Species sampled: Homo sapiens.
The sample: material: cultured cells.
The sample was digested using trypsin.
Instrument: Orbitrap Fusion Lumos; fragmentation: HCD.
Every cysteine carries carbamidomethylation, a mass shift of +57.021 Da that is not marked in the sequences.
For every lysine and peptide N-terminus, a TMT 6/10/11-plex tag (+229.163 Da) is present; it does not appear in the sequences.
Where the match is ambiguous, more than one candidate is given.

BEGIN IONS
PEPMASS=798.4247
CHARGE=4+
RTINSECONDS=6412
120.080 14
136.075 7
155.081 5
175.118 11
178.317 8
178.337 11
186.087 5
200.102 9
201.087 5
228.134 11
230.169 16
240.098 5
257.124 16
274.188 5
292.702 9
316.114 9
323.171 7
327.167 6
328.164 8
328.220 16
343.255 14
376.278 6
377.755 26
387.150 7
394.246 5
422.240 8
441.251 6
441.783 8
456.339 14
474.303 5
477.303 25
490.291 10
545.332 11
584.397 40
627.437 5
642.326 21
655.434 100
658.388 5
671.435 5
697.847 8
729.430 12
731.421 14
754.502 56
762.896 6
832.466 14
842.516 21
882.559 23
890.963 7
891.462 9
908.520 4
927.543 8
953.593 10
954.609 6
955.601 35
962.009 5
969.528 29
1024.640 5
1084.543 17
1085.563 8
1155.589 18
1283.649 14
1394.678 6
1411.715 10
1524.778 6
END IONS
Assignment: ILQAVQAAEDAAGQALQQADHTWATVVR 99%
Calculated mass: 3189.6734 Da | Precursor error: -1.1 ppm | Matched intensity: 67% | Backbone bonds with an ion: 22 of 27 | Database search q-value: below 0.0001 | Organism: Homo sapiens | Residues whose order the peaks leave open: E9-D10, G13-A15, T25-V26
Fragment ions: b4 (655.434), b5 (754.502), b3 (584.397), y8 (969.528), b6 (882.559), y11++ (642.326), y10 (1155.589), y9 (1084.543), cleaved tag (230.169), QQ internal (257.124), y11 (1283.649), y7 (832.466), b2 (456.339), y6 (731.421), b1 (343.255), VQ internal (228.134), y5 (545.332), y1 (175.118), b7 (953.593), y12 (1411.715), y16++ M+1 (891.462), AED internal (316.114), QA internal (200.102), QQA internal (328.164), y12-NH3++ (697.847), AAED internal (387.150), y16++ (890.963), y13 (1524.778), y13++ (762.896), y12-NH3 (1394.678), GQ internal (186.087), b8 (1024.640), y18++ (962.009), AE internal (201.087), a4 (627.437), y4 (474.303), y2 (274.188)